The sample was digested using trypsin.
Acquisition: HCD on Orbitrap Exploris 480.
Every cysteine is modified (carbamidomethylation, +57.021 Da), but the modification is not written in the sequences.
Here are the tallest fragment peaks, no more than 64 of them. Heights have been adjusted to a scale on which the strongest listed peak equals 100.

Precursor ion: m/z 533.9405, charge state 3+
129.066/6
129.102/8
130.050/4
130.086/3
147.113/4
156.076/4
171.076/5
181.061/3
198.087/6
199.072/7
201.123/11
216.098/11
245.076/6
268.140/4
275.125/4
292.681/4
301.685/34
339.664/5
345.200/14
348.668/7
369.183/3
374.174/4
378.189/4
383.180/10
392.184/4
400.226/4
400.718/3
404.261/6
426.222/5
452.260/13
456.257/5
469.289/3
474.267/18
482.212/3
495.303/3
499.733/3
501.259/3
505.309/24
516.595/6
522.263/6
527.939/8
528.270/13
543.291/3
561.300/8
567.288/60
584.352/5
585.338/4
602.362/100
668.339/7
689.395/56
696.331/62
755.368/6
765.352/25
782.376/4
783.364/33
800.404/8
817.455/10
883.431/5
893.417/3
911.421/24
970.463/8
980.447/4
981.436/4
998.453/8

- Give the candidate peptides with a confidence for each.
  [Gln->pyro-Glu]-QRALDESQSPTTRK - 0.99

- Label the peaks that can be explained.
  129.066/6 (?)
129.102/8 (y1-H2O)
130.050/4 (?)
130.086/3 (y1-NH3)
147.113/4 (y1)
156.076/4 (?)
171.076/5 (?)
181.061/3 (?)
198.087/6 (SQ-H2O internal)
199.072/7 (?)
201.123/11 (?)
216.098/11 (SQ internal)
245.076/6 (DE internal)
268.140/4 (b2)
275.125/4 (?)
292.681/4 (y5-H2O++)
301.685/34 (y5++)
339.664/5 (b6-H2O++)
345.200/14 (y6++)
348.668/7 (b6++)
369.183/3 (?)
374.174/4 (?)
378.189/4 (?)
383.180/10 (b7-H2O++)
392.184/4 (b7++)
400.226/4 (y7-H2O++)
400.718/3 (y7-NH3++)
404.261/6 (y3)
426.222/5 (?)
452.260/13 (b4)
456.257/5 (RALD internal)
469.289/3 (?)
474.267/18 (?)
482.212/3 (?)
495.303/3 (?)
499.733/3 (b9++)
501.259/3 (?)
505.309/24 (y4)
516.595/6 (?)
522.263/6 (?)
527.939/8 (prec-H2O+++)
528.270/13 (prec-NH3+++)
543.291/3 (?)
561.300/8 (?)
567.288/60 (b5)
584.352/5 (y5-H2O)
585.338/4 (y5-NH3)
602.362/100 (y5)
668.339/7 (a6)
689.395/56 (y6)
696.331/62 (b6)
755.368/6 (a7)
765.352/25 (b7-H2O)
782.376/4 (?)
783.364/33 (b7)
800.404/8 (prec++)
817.455/10 (y7)
883.431/5 (a8)
893.417/3 (b8-H2O)
911.421/24 (b8)
970.463/8 (a9)
980.447/4 (b9-H2O)
981.436/4 (?)
998.453/8 (b9)

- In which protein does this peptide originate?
  Protein 4.1 homolog isoform X1 (LOC113494423, A0A7E5VJS5), residues 560 to 573.

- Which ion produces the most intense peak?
  m/z 602.362 is due to y5, that is, the last 5 residues (PTTRK), charge 1+.